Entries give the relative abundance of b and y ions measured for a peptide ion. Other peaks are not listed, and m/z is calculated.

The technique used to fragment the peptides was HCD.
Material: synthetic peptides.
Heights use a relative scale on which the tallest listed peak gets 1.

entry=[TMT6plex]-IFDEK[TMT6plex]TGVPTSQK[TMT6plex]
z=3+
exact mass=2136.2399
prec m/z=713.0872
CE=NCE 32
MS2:
343.254  0.20 (b(1))
376.276  0.13 (y(1))
395.237  0.13 (y(5)++)
546.329  0.07 (b(5)++)
591.366  0.13 (y(3))
596.853  0.07 (b(6)++)
605.350  0.33 (b(3))
625.363  0.47 (b(7)++)
674.897  0.93 (b(8)++)
692.414  0.13 (y(4))
702.435  0.13 (y(9)++)
734.392  0.07 (b(4))
766.956  0.47 (y(10)++)
789.467  1.00 (y(5))
824.470  0.07 (y(11)++)
898.004  0.27 (y(12)++)
945.557  0.13 (y(7))
1348.788  0.07 (b(8))

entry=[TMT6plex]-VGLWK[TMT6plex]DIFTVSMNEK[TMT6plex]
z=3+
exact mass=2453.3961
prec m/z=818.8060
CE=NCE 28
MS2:
329.239  0.16 (b(1))
376.276  0.30 (y(1))
499.344  0.05 (b(3))
505.318  0.14 (y(2))
521.844  0.14 (b(5)++)
579.358  1.00 (b(6)++)
619.361  0.27 (y(3))
635.900  0.38 (b(7)++)
709.434  0.49 (b(8)++)
750.402  0.14 (y(4))
759.958  0.43 (b(9)++)
809.492  0.84 (b(10)++)
837.434  0.54 (y(5))
853.008  0.30 (b(11)++)
885.497  0.05 (y(11)++)
918.528  0.08 (b(12)++)
936.502  0.14 (y(6))
975.550  0.05 (b(13)++)
978.537  0.05 (y(12)++)
1037.550  0.14 (y(7))
1040.071  0.08 (b(14)++)
1063.590  0.22 (y(14)++)
1184.618  0.08 (y(8))
1297.702  0.16 (y(9))

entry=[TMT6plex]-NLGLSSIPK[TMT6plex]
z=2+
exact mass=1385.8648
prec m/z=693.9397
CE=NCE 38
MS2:
344.213  0.44 (b(1))
376.276  0.10 (y(1))
457.297  0.14 (b(2))
473.328  1.00 (y(2))
514.319  0.16 (b(3))
586.413  0.04 (y(3))
627.403  0.09 (b(4))
673.445  0.03 (y(4))
714.435  0.07 (b(5))
760.477  0.06 (y(5))
801.467  0.13 (b(6))
873.561  0.01 (y(6))
914.551  0.07 (b(7))
930.582  0.03 (y(7))
1043.666  0.02 (y(8))

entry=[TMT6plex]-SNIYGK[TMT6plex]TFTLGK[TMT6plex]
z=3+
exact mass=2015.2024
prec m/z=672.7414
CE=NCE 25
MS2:
317.202  0.26 (b(1))
376.276  0.16 (y(1))
431.245  0.28 (b(2))
433.297  0.73 (y(2))
544.329  0.37 (b(3))
546.381  0.42 (y(3))
561.340  0.58 (b(6)++)
611.863  0.74 (b(7)++)
626.905  0.12 (y(7)++)
647.429  0.75 (y(4))
655.416  0.58 (y(8)++)
685.398  0.99 (b(8)++)
707.393  0.26 (b(4))
735.922  0.82 (b(9)++)
736.948  1.00 (y(9)++)
764.414  0.06 (b(5))
792.464  0.77 (b(10)++)
793.490  0.45 (y(10)++)
794.497  0.49 (y(5))
820.974  0.12 (b(11)++)
850.511  0.38 (y(11)++)
895.545  0.36 (y(6))

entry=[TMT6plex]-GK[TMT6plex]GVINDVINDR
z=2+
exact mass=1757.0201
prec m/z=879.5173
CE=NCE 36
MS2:
175.119  1.00 (y(1))
287.192  0.05 (b(1))
290.146  0.07 (y(2))
404.189  0.09 (y(3))
514.337  0.05 (b(6)++)
517.273  0.06 (y(4))
571.850  0.80 (b(7)++)
616.341  0.97 (y(5))
621.385  0.46 (b(8)++)
644.450  0.10 (b(2))
677.927  0.19 (b(9)++)
701.471  0.07 (b(3))
731.368  0.06 (y(6))
734.948  0.09 (b(10)++)
736.425  0.08 (y(11)++)
792.461  0.22 (b(11)++)
800.539  0.16 (b(4))
845.411  0.07 (y(7))
913.624  0.09 (b(5))
958.495  0.14 (y(8))
1027.666  0.07 (b(6))
1114.585  0.13 (y(10))
1142.693  0.83 (b(7))
1241.762  0.11 (b(8))
1354.846  0.09 (b(9))
1583.916  0.33 (b(11))

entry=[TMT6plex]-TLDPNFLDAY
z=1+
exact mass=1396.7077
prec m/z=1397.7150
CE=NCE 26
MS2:
331.218  0.03 (b(1))
444.302  0.06 (b(2))
559.329  1.00 (b(3))
656.382  0.01 (b(4))
770.425  0.08 (b(5))
839.393  0.11 (y(7))
917.493  0.17 (b(6))
954.420  0.02 (y(8))
1030.577  0.21 (b(7))
1067.504  0.01 (y(9))
1145.604  0.56 (b(8))
1216.641  0.26 (b(9))

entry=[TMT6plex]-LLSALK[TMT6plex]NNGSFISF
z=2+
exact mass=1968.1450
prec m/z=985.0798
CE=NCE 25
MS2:
253.118  0.01 (y(2))
343.254  0.07 (b(1))
456.338  0.09 (b(2))
543.370  0.04 (b(3))
599.900  0.02 (b(7)++)
614.407  0.04 (b(4))
656.921  0.05 (b(8)++)
685.432  0.04 (b(9)++)
727.492  0.05 (b(5))
728.948  0.13 (b(10)++)
802.482  0.37 (b(11)++)
859.024  1.00 (b(12)++)
885.410  0.02 (y(8))
902.540  0.49 (b(13)++)
1084.749  0.05 (b(6))
1198.792  0.02 (b(7))
1242.668  0.04 (y(9))
1355.752  0.02 (y(10))
1426.789  0.02 (y(11))
1513.821  0.03 (y(12))
1626.905  0.02 (y(13))

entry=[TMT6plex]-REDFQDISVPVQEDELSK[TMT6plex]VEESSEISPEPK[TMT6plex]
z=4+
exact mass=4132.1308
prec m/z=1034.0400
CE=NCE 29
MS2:
237.168  0.06 (y(2)++)
315.674  0.09 (b(3)++)
350.216  0.13 (y(4)++)
376.276  0.11 (y(1))
393.732  0.07 (y(5)++)
453.238  0.03 (b(5)++)
473.328  1.00 (y(2))
510.751  0.54 (b(6)++)
567.293  0.13 (b(7)++)
610.809  0.52 (b(8)++)
630.341  0.09 (b(3))
660.343  0.44 (b(9)++)
699.424  0.80 (y(4))
708.870  0.09 (b(10)++)
758.404  0.12 (b(11)++)
786.456  0.52 (y(5))
822.433  0.11 (b(12)++)
858.787  0.02 (b(18)+++)
886.954  0.07 (b(13)++)
891.809  0.04 (b(19)+++)
899.540  0.15 (y(6))
905.468  0.03 (b(5))
934.824  0.04 (b(20)+++)
944.468  0.08 (b(14)++)
977.838  0.03 (b(21)+++)
1002.549  0.16 (y(14)++)
1006.848  0.03 (b(22)+++)
1008.989  0.09 (b(15)++)
1020.495  0.16 (b(6))
1035.859  0.03 (b(23)+++)
1059.091  0.07 (y(15)++)
1065.531  0.04 (b(16)++)
1078.873  0.21 (b(24)+++)
1115.615  0.06 (y(8))
1116.568  0.13 (b(25)+++)
1123.612  0.08 (y(16)++)
1133.579  0.04 (b(7))
1145.579  0.19 (b(26)+++)
1181.125  0.11 (y(17)++)
1202.647  0.12 (y(9))
1220.611  0.14 (b(8))
1220.944  0.03 (b(28)+++)
1245.647  0.11 (y(18)++)
1287.676  0.04 (b(18)++)
1309.676  0.09 (y(19)++)
1319.679  0.46 (b(9))
1331.689  0.04 (y(10))
1359.210  0.05 (y(20)++)
1401.732  0.04 (b(20)++)
1407.737  0.42 (y(21)++)
1460.732  0.07 (y(11))
1515.800  0.04 (b(11))
1559.800  0.02 (y(12))
1617.806  0.10 (b(24)++)
1643.859  0.03 (b(12))
1674.348  0.03 (b(25)++)
1717.864  0.04 (b(26)++)

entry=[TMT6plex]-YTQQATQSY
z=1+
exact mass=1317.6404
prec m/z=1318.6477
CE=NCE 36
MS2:
182.081  0.03 (y(1))
393.234  0.60 (b(1))
494.281  0.52 (b(2))
498.219  0.01 (y(4))
622.340  0.70 (b(3))
750.398  1.00 (b(4))
821.435  0.51 (b(5))
922.483  0.21 (b(6))
1050.542  0.11 (b(7))
1137.574  0.03 (b(8))

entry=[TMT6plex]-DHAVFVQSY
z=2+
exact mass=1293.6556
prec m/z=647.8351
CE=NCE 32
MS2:
182.081  0.25 (y(1))
269.113  0.16 (y(2))
326.684  0.88 (b(4)++)
345.197  0.09 (b(1))
397.172  0.05 (y(3))
400.219  0.86 (b(5)++)
449.753  0.12 (b(6)++)
482.256  0.26 (b(2))
513.782  0.06 (b(7)++)
553.293  0.74 (b(3))
652.362  1.00 (b(4))
799.430  0.71 (b(5))
898.498  0.33 (b(6))
1026.557  0.05 (b(7))

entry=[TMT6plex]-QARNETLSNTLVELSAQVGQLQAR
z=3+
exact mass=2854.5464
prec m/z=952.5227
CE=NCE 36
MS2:
175.119  0.11 (y(1))
246.156  0.04 (y(2))
358.229  0.03 (b(1))
374.215  0.06 (y(3))
414.730  0.05 (b(5)++)
465.254  0.05 (b(6)++)
487.299  0.06 (y(4))
521.796  0.05 (b(7)++)
565.312  0.08 (b(8)++)
585.367  0.01 (b(3))
615.357  0.07 (y(5))
622.333  0.35 (b(9)++)
650.354  0.07 (y(12)++)
672.379  0.47 (y(6))
672.857  1.00 (b(10)++)
699.410  0.01 (b(4))
729.399  0.88 (b(11)++)
771.447  0.28 (y(7))
778.933  0.57 (b(12)++)
828.453  0.04 (b(5))
843.455  0.98 (b(13)++)
899.506  0.32 (y(8))
899.997  0.23 (b(14)++)
929.500  0.06 (b(6))
943.513  0.16 (b(15)++)
970.543  0.40 (y(9))
979.031  0.06 (b(16)++)
1042.584  0.05 (b(7))
1043.061  0.08 (b(17)++)
1057.575  0.79 (y(10))
1092.595  0.02 (b(18)++)
1129.616  0.05 (b(8))
1170.659  0.41 (y(11))
1243.659  0.06 (b(9))
1249.670  0.02 (y(23)++)
1299.702  0.51 (y(12))
1344.707  0.08 (b(10))
1398.770  0.31 (y(13))
1457.791  0.06 (b(11))
1511.854  0.05 (y(14))
1556.859  0.04 (b(12))
1612.902  0.03 (y(15))
1685.902  0.04 (b(13))

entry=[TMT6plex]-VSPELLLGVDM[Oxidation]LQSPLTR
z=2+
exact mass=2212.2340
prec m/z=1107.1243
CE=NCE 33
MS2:
175.119  0.19 (y(1))
276.167  0.04 (y(2))
329.239  0.94 (b(1))
416.271  1.00 (b(2))
486.303  0.21 (y(4))
513.323  0.01 (b(3))
573.336  0.15 (y(5))
642.366  0.28 (b(4))
701.394  0.06 (y(6))
755.450  0.29 (b(5))
814.478  0.06 (y(7))
868.534  0.34 (b(6))
899.493  0.02 (y(16)++)
961.514  0.19 (y(8))
981.618  0.28 (b(7))
1038.640  0.10 (b(8))
1137.708  0.09 (b(9))
1175.609  0.02 (y(10))
1232.630  0.12 (y(11))
1252.735  0.18 (b(10))
1345.714  0.08 (y(12))
1399.770  0.01 (b(11))
1458.798  0.03 (y(13))
1512.854  0.01 (b(12))
1571.883  0.01 (y(14))
1727.945  0.01 (b(14))
1797.978  0.03 (y(16))
1885.010  0.02 (y(17))

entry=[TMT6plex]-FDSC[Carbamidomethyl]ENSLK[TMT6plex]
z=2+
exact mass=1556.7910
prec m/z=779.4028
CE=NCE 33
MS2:
376.276  0.97 (y(1))
377.239  0.29 (b(1))
489.360  0.20 (y(2))
492.266  1.00 (b(2))
576.392  0.17 (y(3))
579.298  0.20 (b(3))
690.435  0.21 (y(4))
819.477  0.16 (y(5))
868.371  0.13 (b(5))
982.414  0.18 (b(6))
1066.540  0.57 (y(7))
1069.446  0.22 (b(7))
1181.567  0.28 (y(8))
1182.530  0.24 (b(8))